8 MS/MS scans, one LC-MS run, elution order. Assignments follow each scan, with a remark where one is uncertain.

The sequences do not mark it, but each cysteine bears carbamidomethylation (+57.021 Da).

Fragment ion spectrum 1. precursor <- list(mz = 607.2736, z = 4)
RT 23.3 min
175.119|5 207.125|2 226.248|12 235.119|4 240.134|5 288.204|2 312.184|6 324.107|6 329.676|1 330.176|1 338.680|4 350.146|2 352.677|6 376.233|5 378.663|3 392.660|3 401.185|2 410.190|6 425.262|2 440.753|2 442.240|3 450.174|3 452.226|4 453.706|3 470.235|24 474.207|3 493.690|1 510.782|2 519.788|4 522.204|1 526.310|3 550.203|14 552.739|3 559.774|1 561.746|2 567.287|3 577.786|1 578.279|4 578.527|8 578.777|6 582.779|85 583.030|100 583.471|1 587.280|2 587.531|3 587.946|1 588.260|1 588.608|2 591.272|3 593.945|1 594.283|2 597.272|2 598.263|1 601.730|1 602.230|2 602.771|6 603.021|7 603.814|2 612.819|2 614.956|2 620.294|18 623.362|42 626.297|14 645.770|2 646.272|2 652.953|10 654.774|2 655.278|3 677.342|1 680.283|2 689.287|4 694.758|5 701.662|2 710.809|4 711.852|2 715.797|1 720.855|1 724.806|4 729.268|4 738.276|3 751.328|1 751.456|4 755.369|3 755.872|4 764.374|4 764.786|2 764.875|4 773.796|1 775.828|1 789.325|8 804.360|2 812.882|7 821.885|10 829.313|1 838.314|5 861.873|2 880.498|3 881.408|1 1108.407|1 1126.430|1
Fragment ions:
| m/z | ion |
|---|---|
| 175.119 | y1 |
| 207.125 | PH-CO internal |
| 235.119 | PH internal |
| 288.204 | y2 |
| 312.184 | y5^2 |
| 324.107 | b2 |
| 350.146 | PHD internal |
| 376.233 | y6^2 |
| 392.660 | b6^2 |
| 401.185 | b7-H3PO4^2 |
| 425.262 | y3 |
| 440.753 | y7^2 |
| 450.174 | b7^2 |
| 452.226 | b4-H3PO4 |
| 493.690 | b8^2 |
| 510.782 | y9-H2O^2 |
| 519.788 | y9^2 |
| 522.204 | a4 |
| 526.310 | y4 |
| 550.203 | b4 |
| 552.739 | b10-H3PO4^2 |
| 582.779 | precursor-H3PO4^4 |
| 583.030 | precursor-H3PO4^4 13C |
| 588.260 | b11-H3PO4^2 |
| 593.945 | y16^3 |
| 594.283 | y16^3 13C |
| 601.730 | b10^2 |
| 602.771 | precursor-H2O^4 |
| 603.021 | precursor-NH3^4 |
| 603.814 | y11-H2O^2 |
| 612.819 | y11^2 |
| 623.362 | y5 |
| 626.297 | y17^3 |
| 645.770 | b12-H3PO4^2 |
| 646.272 | b12-H3PO4^2 13C |
| 677.342 | y12^2 |
| 689.287 | b13-H3PO4^2 |
| 694.758 | b12^2 |
| 701.662 | y19^3 |
| 711.852 | y13-H2O^2 |
| 720.855 | y13^2 |
| 724.806 | b14-H3PO4^2 |
| 729.268 | b13-H2O^2 |
| 738.276 | b13^2 |
| 751.328 | b20^3 |
| 751.456 | y6 |
| 755.369 | y14-H2O^2 |
| 755.872 | y14-H2O^2 13C |
| 764.374 | y14^2 |
| 764.786 | b14-H2O^2 |
| 764.875 | y14^2 13C |
| 773.796 | b14^2 |
| 789.325 | b15-H3PO4^2 |
| 812.882 | y15-H2O^2 |
| 821.885 | y15^2 |
| 829.313 | b15-H2O^2 |
| 838.314 | b15^2 |
| 880.498 | y7 |
| 881.408 | y16-H2O^2 |
Best hit: RS[Phospho]PEPHDSSEADSAEKPTHIR
Reliability: about even
Other candidates: RSPEPHDS[Phospho]SEADSAEKPTHIR (less likely); RSPEPHDSS[Phospho]EADSAEKPTHIR (less likely)

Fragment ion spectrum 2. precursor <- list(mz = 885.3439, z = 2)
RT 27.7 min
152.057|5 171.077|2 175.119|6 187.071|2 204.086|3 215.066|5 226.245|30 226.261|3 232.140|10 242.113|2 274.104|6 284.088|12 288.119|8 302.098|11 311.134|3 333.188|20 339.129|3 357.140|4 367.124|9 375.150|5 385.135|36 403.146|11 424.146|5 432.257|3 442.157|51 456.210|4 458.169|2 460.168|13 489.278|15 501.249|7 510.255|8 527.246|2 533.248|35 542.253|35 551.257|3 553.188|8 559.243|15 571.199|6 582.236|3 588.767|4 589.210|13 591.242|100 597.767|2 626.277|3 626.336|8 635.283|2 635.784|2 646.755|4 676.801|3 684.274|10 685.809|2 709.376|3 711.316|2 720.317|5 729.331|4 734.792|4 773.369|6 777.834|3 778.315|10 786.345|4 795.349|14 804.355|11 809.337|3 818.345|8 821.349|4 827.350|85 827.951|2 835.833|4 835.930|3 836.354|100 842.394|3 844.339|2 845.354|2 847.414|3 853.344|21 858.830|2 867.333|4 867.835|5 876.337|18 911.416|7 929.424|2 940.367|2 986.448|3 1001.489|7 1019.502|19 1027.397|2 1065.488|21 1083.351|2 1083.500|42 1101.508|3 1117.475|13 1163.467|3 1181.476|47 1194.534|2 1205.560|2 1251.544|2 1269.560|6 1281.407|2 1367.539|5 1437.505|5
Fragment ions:
| m/z | ion |
|---|---|
| 175.119 | y1 |
| 187.071 | a2 |
| 215.066 | b2 |
| 232.140 | y2 |
| 242.113 | PGS internal |
| 274.104 | a3 |
| 284.088 | b3-H2O |
| 288.119 | TGE internal |
| 302.098 | b3 |
| 333.188 | y3 |
| 375.150 | a4 |
| 385.135 | b4-H2O |
| 403.146 | b4 |
| 432.257 | y4 |
| 442.157 | b5-H2O |
| 460.168 | b5 |
| 489.278 | y5 |
| 542.253 | y11-H3PO4^2 |
| 559.243 | y11-CH4SO^2 |
| 571.199 | b6-H2O |
| 582.236 | y11-H2O^2 |
| 589.210 | b6 |
| 591.242 | y11^2 |
| 626.336 | y6 |
| 635.283 | y13-H3PO4^2 |
| 635.784 | y13-H3PO4^2 13C |
| 646.755 | y12-H2O^2 |
| 684.274 | y13^2 |
| 685.809 | y14-H3PO4^2 |
| 709.376 | y7-CH4SO |
| 729.331 | y15-H3PO4^2 |
| 734.792 | y14^2 |
| 773.369 | y7 |
| 778.315 | y15^2 |
| 835.833 | y16^2 |
| 836.354 | precursor-H3PO4^2 |
| 842.394 | y8-H3PO4 |
| 853.344 | precursor-CH4SO^2 |
| 876.337 | precursor-H2O^2 |
| 929.424 | y9-H3PO4 |
| 940.367 | y8 |
| 986.448 | y10-H3PO4 |
| 1027.397 | y9 |
| 1083.500 | y11-H3PO4 |
| 1117.475 | y11-CH4SO |
| 1163.467 | y11-H2O |
| 1181.476 | y11 |
| 1269.560 | y13-H3PO4 |
| 1281.407 | b12 |
| 1367.539 | y13 |
| 1437.505 | b14 |
Best hit: [Acetyl]-GDSTGEPGSS[Phospho]M[Oxidation]HGVTGR
Reliability: highly likely
Other candidates: n/a

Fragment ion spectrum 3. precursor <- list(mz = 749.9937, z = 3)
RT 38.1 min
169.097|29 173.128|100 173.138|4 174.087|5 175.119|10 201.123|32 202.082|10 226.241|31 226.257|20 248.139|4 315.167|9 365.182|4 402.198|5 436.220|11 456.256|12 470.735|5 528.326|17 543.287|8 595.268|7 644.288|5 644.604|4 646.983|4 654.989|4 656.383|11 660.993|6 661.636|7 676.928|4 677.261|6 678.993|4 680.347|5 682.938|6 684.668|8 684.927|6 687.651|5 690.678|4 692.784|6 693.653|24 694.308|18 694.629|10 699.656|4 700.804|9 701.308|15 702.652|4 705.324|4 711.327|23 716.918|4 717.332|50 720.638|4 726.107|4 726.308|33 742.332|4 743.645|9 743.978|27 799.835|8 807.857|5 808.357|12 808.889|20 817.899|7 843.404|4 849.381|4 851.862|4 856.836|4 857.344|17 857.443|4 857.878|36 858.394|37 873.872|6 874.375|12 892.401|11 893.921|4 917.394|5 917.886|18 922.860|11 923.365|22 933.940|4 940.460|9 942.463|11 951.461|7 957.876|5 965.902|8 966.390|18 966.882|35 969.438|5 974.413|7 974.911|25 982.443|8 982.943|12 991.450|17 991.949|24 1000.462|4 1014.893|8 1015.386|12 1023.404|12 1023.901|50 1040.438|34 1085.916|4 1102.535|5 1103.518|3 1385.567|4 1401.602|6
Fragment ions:
| m/z | ion |
|---|---|
| 169.097 | b2 |
| 175.119 | y1 |
| 248.139 | b3-H2O |
| 436.220 | b5-H3PO4 |
| 456.256 | y4 |
| 470.735 | y8^2 |
| 543.287 | y5 |
| 680.347 | y6 |
| 717.332 | precursor-H3PO4^3 |
| 726.308 | y18^3 |
| 843.404 | y7 |
| 849.381 | y14-NH3^2 |
| 892.401 | y15-H3PO4^2 |
| 940.460 | y8 |
| 991.450 | y17-H3PO4^2 |
| 991.949 | y17-H3PO4^2 13C |
| 1040.438 | y17^2 |
Best hit: APPTS[Phospho]PPQERS[Phospho]PYHSPPSR
Reliability: almost certain
Other candidates: n/a

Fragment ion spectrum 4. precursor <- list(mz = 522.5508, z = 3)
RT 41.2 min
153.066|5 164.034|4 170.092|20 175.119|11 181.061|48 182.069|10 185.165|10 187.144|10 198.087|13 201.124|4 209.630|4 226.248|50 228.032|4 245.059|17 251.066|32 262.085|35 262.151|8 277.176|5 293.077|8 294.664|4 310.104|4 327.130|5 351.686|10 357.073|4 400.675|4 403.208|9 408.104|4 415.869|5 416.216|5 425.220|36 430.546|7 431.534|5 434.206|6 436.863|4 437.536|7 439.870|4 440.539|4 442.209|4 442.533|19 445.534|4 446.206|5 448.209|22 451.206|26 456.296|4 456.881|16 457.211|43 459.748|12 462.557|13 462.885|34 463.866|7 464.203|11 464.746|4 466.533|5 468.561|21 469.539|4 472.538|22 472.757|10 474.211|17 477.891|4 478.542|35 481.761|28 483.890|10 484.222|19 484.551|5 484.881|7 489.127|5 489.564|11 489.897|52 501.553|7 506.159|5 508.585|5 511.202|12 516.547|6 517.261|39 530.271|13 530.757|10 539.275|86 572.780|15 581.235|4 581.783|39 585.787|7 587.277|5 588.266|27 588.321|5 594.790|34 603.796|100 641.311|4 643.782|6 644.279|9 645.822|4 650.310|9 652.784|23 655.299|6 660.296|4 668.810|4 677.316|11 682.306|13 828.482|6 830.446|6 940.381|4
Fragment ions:
| m/z | ion |
|---|---|
| 175.119 | y1 |
| 198.087 | b2-CH4SO |
| 209.630 | y3^2 |
| 245.059 | b2-NH3 |
| 262.085 | b2 |
| 294.664 | y5-H3PO4^2 |
| 327.130 | b3-CH4SO |
| 351.686 | y6-H3PO4^2 |
| 400.675 | y6^2 |
| 425.220 | y7-H3PO4^2 |
| 474.211 | y7^2 |
| 481.761 | y8-H3PO4^2 |
| 489.127 | b4-NH3 |
| 489.897 | precursor-H3PO4^3 |
| 506.159 | b4 |
| 516.547 | precursor-H2O^3 |
| 530.757 | y8^2 |
| 539.275 | y9-H3PO4^2 |
| 588.266 | y9^2 |
| 588.321 | y5-H3PO4 |
| 603.796 | y10-H3PO4^2 |
| 643.782 | y10-H2O^2 |
| 644.279 | y10-NH3^2 |
| 652.784 | y10^2 |
| 677.316 | y11-H3PO4^2 |
Best hit: NM[Oxidation]EDIFNTS[Phospho]SRR
Reliability: about even
Other candidates: NM[Oxidation]EDIFNT[Phospho]SSRR (less likely); NM[Oxidation]EDIFNTSS[Phospho]RR (less likely)

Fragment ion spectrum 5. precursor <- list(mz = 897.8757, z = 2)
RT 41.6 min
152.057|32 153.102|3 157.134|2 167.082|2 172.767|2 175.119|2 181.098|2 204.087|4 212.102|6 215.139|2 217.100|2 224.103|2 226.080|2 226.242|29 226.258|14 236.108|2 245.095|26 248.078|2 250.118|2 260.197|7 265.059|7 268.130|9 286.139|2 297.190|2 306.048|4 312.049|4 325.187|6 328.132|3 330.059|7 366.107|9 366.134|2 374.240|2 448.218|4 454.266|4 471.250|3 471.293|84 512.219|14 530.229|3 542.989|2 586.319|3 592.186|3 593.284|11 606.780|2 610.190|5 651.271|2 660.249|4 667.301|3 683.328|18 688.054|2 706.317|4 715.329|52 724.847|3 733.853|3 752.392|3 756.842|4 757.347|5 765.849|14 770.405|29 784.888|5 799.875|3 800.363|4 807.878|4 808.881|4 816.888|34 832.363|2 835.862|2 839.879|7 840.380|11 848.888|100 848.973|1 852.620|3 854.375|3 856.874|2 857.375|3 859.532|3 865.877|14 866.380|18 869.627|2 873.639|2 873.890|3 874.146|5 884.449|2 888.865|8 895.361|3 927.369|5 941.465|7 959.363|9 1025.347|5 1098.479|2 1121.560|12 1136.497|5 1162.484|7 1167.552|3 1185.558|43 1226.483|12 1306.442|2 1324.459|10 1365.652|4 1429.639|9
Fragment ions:
| m/z | ion |
|---|---|
| 167.082 | b2-H3PO4 |
| 212.102 | NP internal |
| 217.100 | PM[Oxidation]-CO internal |
| 245.095 | PM[Oxidation] internal |
| 260.197 | y2 |
| 265.059 | b2 |
| 268.130 | b3-H3PO4 |
| 325.187 | PNL internal |
| 366.107 | b3 |
| 374.240 | y3 |
| 454.266 | y4-NH3 |
| 471.293 | y4 |
| 512.219 | b5-H3PO4 |
| 586.319 | y5 |
| 592.186 | b5-H2O |
| 593.284 | y11^2 |
| 610.190 | b5 |
| 660.249 | PM[Oxidation]PM[Oxidation]GN internal |
| 683.328 | y13-CH4SO^2 |
| 706.317 | y13-H2O^2 |
| 715.329 | y13^2 |
| 733.853 | y14-CH4SO^2 |
| 752.392 | y7-H2O |
| 756.842 | y14-H2O^2 |
| 757.347 | y14-H2O^2 13C |
| 765.849 | y14^2 |
| 770.405 | y7 |
| 848.888 | precursor-H3PO4^2 |
| 865.877 | precursor-CH4SO^2 |
| 866.380 | precursor-CH4SO^2 13C |
| 884.449 | y8 |
| 888.865 | precursor-H2O^2 |
| 927.369 | b9-H3PO4 |
| 941.465 | y9 |
| 1025.347 | b9 |
| 1121.560 | y11-CH4SO |
| 1167.552 | y11-H2O |
| 1185.558 | y11 |
| 1226.483 | b12-H3PO4 |
| 1306.442 | b12-H2O |
| 1324.459 | b12 |
| 1365.652 | y13-CH4SO |
| 1429.639 | y13 |
Best hit: S[Phospho]PTPM[Oxidation]PM[Oxidation]GNPSDPNLK
Reliability: almost certain
Other candidates: n/a

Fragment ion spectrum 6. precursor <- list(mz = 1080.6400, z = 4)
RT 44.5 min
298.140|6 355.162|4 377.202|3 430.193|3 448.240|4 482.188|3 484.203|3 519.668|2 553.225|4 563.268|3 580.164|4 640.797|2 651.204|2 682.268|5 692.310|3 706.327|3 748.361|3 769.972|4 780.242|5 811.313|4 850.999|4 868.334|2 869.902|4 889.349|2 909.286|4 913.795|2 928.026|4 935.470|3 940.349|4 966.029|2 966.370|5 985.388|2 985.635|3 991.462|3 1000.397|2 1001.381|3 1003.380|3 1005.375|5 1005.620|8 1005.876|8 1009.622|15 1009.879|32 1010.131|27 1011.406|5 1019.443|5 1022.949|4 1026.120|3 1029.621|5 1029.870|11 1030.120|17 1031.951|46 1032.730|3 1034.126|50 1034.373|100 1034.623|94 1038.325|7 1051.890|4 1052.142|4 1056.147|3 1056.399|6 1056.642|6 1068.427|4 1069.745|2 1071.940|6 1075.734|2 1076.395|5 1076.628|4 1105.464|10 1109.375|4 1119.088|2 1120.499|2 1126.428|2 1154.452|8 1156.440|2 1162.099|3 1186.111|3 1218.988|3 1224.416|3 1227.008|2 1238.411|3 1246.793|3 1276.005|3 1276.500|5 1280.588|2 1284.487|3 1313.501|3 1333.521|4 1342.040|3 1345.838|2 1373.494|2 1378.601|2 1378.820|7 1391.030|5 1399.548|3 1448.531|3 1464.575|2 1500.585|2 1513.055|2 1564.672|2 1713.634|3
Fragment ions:
| m/z | ion |
|---|---|
| 355.162 | b4 |
| 377.202 | y3 |
| 484.203 | b5 |
| 553.225 | b6-H3PO4 |
| 640.797 | y11^2 |
| 651.204 | b6 |
| 706.327 | y6 |
| 748.361 | y13^2 |
| 769.972 | y20^3 |
| 850.999 | y22^3 |
| 868.334 | b9-H3PO4 |
| 869.902 | y15^2 |
| 889.349 | y23^3 |
| 935.470 | y8 |
| 966.029 | y25^3 |
| 966.370 | y25^3 13C |
| 1019.443 | y18-H3PO4^2 |
| 1032.730 | y27^3 |
| 1034.126 | y36^4 |
| 1034.373 | y36^4 13C |
| 1034.623 | y36^4 13C2 |
| 1051.890 | y37^4 |
| 1052.142 | y37^4 13C |
| 1056.147 | precursor-H3PO4^4 |
| 1056.399 | precursor-H3PO4^4 13C |
| 1056.642 | precursor-H3PO4^4 13C2 |
| 1068.427 | y18^2 |
| 1075.734 | y28^3 |
| 1076.395 | precursor-NH3^4 |
| 1105.464 | y20-H3PO4^2 |
| 1126.428 | b11-H3PO4 |
| 1154.452 | y20^2 |
| 1218.988 | y21^2 |
| 1224.416 | b11 |
| 1227.008 | y22-H3PO4^2 |
| 1276.005 | y22^2 |
| 1276.500 | y22^2 13C |
| 1280.588 | y11 |
| 1333.521 | y23^2 |
| 1342.040 | y24-H3PO4^2 |
| 1391.030 | y24^2 |
| 1399.548 | y25-H3PO4^2 |
| 1448.531 | y25^2 |
| 1513.055 | y26^2 |
Best hit: DAPAES[Phospho]DAEEEAEDDDNEGDDS[Phospho]DNESKSEETKEAEETK
Reliability: highly likely
Other candidates: n/a

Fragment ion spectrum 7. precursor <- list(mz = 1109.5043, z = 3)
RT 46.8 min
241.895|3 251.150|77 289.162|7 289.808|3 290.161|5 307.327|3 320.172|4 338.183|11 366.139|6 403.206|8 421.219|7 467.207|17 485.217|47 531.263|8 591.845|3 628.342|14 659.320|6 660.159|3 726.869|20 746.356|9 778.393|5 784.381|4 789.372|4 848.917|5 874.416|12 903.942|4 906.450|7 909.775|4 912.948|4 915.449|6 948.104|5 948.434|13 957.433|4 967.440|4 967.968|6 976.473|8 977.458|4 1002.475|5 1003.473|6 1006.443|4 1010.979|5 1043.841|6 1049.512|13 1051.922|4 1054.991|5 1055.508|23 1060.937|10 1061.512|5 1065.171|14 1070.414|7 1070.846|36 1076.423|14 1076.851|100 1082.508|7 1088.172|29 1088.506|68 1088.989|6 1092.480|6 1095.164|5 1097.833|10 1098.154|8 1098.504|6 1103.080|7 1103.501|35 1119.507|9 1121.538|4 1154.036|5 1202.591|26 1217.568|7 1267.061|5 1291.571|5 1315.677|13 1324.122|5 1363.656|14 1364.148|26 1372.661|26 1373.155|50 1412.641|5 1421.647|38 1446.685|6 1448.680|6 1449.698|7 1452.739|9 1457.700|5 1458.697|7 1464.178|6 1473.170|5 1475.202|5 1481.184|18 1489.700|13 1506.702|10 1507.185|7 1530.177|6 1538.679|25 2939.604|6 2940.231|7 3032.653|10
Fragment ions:
| m/z | ion |
|---|---|
| 251.150 | b2 |
| 289.162 | y2 |
| 320.172 | b3-H2O |
| 338.183 | b3 |
| 403.206 | y3 |
| 421.219 | b4-CH4SO |
| 467.207 | b4-H2O |
| 485.217 | b4 |
| 531.263 | y4 |
| 659.320 | y5 |
| 726.869 | y12^2 |
| 746.356 | y6 |
| 778.393 | b7 |
| 784.381 | y13^2 |
| 874.416 | y7 |
| 906.450 | b8 |
| 957.433 | b17-H3PO4^2 |
| 967.968 | y16-NH3^2 |
| 976.473 | y16^2 |
| 1002.475 | y8 |
| 1010.979 | y17-H3PO4^2 |
| 1076.851 | precursor-H3PO4^3 |
| 1088.172 | precursor-CH4SO^3 |
| 1088.506 | precursor-CH4SO^3 13C |
| 1103.501 | y18^2 |
| 1119.507 | b19^2 |
| 1121.538 | b10 |
| 1202.591 | y10 |
| 1315.677 | y11 |
| 1324.122 | y23-H3PO4^2 |
| 1372.661 | y24-H3PO4^2 |
| 1373.155 | y24-H3PO4^2 13C |
| 1412.641 | y24-H2O^2 |
| 1421.647 | y24^2 |
| 1452.739 | y12 |
| 1489.700 | y26-H3PO4^2 |
| 1530.177 | y26-NH3^2 |
| 1538.679 | y26^2 |
Best hit: HISM[Oxidation]PPVQQSSS[Phospho]QQQDHLLSQQSQQNNR
Reliability: highly likely
Other candidates: HISM[Oxidation]PPVQQSS[Phospho]SQQQDHLLSQQSQQNNR (less likely)

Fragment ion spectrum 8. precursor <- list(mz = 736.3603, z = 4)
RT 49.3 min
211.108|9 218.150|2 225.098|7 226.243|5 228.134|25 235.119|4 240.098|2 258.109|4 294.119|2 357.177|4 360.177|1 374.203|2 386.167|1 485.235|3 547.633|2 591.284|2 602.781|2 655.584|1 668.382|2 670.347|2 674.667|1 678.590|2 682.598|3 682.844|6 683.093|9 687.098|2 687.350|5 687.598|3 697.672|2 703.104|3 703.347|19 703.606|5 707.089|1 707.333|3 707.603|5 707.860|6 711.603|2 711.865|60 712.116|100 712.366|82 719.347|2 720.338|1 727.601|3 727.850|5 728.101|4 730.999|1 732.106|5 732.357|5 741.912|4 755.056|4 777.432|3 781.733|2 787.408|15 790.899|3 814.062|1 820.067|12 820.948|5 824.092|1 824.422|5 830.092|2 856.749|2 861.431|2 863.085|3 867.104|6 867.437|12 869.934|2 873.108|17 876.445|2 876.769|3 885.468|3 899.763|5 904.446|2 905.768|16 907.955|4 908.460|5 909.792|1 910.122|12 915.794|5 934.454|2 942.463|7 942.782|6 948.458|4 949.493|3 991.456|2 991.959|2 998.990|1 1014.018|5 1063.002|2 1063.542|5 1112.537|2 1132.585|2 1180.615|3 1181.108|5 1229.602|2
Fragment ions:
| m/z | ion |
|---|---|
| 211.108 | b2-NH3 |
| 218.150 | y2 |
| 228.134 | b2 |
| 357.177 | b3 |
| 360.177 | b6^2 |
| 386.167 | QEQ internal |
| 485.235 | b4 |
| 591.284 | PHVEQ internal |
| 602.781 | b10^2 |
| 668.382 | y13-H3PO4^2 |
| 711.865 | precursor-H3PO4^4 |
| 712.116 | precursor-H3PO4^4 13C |
| 712.366 | precursor-H3PO4^4 13C2 |
| 719.347 | b6 |
| 720.338 | y6-NH3 |
| 732.106 | precursor-NH3^4 |
| 732.357 | precursor-NH3^4 13C |
| 741.912 | y14-H3PO4^2 |
| 777.432 | y15-H3PO4^2 |
| 790.899 | y14^2 |
| 820.067 | y22^3 |
| 820.948 | y16-H3PO4^2 |
| 869.934 | y16^2 |
| 885.468 | y17-H3PO4^2 |
| 905.768 | y24^3 |
| 934.454 | y17^2 |
| 948.458 | y25^3 |
| 949.493 | y18-H3PO4^2 |
| 1014.018 | y19-H3PO4^2 |
| 1063.002 | y19^2 |
| 1063.542 | y20-H3PO4^2 |
| 1112.537 | y20^2 |
| 1180.615 | y22-H3PO4^2 |
| 1181.108 | y22-H3PO4^2 13C |
| 1229.602 | y22^2 |
Best hit: VQEQPHVEQESAFSTRPSPARPVS[Phospho]AK
Reliability: about even
Other candidates: VQEQPHVEQESAFSTRPS[Phospho]PARPVSAK (about even); VQEQPHVEQESAFS[Phospho]TRPSPARPVSAK (less likely); VQEQPHVEQESAFST[Phospho]RPSPARPVSAK (less likely)

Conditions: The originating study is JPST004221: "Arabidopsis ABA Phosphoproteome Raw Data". The sample was sourced from Arabidopsis thaliana. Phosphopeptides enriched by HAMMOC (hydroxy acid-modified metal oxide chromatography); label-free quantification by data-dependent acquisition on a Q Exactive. Recorded for this sample: strain: Col-0; genotype: wild type; material: root; treatment: abscisic acid (ABA); dose: 50 µM; time: 0 min; extract: phosphopeptide enrichment (HAMMOC). Peptides were generated by digestion with trypsin. Fragmentation by HCD; spectra measured on Q Exactive.